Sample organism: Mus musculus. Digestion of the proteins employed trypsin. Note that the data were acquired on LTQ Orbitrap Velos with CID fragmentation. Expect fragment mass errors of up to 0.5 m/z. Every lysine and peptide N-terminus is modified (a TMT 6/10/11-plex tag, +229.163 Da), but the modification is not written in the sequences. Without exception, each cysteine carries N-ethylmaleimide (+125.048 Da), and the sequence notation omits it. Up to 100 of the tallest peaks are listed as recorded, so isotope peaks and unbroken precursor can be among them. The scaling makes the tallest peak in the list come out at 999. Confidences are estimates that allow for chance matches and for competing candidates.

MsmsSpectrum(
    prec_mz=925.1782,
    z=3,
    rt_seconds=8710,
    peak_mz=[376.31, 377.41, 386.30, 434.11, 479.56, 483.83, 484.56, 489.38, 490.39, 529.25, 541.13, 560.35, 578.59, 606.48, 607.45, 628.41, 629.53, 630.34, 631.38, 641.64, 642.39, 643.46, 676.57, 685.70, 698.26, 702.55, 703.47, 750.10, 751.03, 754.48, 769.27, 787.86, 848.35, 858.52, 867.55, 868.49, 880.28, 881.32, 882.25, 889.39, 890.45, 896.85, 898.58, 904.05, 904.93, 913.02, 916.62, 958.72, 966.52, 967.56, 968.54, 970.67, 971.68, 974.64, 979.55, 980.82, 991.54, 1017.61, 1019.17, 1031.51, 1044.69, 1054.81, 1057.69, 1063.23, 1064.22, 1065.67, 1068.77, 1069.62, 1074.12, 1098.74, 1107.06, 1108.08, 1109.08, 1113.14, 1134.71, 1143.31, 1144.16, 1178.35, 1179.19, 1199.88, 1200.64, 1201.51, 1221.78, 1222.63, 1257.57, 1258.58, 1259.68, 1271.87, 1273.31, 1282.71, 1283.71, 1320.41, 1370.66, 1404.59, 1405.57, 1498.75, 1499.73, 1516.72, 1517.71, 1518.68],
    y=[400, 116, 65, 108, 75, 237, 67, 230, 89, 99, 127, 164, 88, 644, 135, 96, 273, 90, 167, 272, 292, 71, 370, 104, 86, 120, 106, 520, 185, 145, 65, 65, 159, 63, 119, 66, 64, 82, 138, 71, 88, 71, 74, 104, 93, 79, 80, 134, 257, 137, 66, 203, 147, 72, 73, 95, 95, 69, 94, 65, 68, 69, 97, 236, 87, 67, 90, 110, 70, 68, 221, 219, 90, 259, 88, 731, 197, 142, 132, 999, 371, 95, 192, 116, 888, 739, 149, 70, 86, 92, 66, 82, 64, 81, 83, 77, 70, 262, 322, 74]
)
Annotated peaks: 1199.88 [b(20) 2+] | 1257.57 [y(9)] | 1258.58 [y(9) M+1] | 1143.31 [b(19) 2+] | 606.48 [b(9) 2+] | 750.10 [b(12)-H2O 2+] | 376.31 [y(1)] | 676.57 [b(11)-H2O 2+] | 629.53 [y(9) 2+] | 1516.72 [b(12)] | 966.52 [b(7)] | 1063.23 [b(17)-H2O 2+] | 489.38 [y(2)] | 631.38 [y(4)] | 560.35 [y(3)] | 754.48 [b(5)] | 967.56 [b(7) M+1] | 702.55 [y(5)] | 867.55 [b(6)] | 377.41 [y(1) M+1] | 685.70 [b(11) 2+] | 1282.71 [b(10)] | 490.39 [y(2) M+1] | 1405.57 [y(10) M+1] | 1404.59 [y(10)] | 1498.75 [b(12)-H2O] | 1499.73 [b(12)-H2O M+1] | 1098.74 [b(18)-H2O 2+] | 1283.71 [b(10) M+1] | 868.49 [b(6) M+1] | 1031.51 [y(7)] | 386.30 [a(2)]
Best match: SPQVILVNMASFPECTAAAIK
Est. probability: 0.99
Mods: only the fixed ones
Theoretical neutral mass: 2772.4960 Da
Explained intensity: 51%
Bond coverage: 13 of 20
Residues the ladder does not order: S1-I5, N8-M9, P13-E14, C15-T16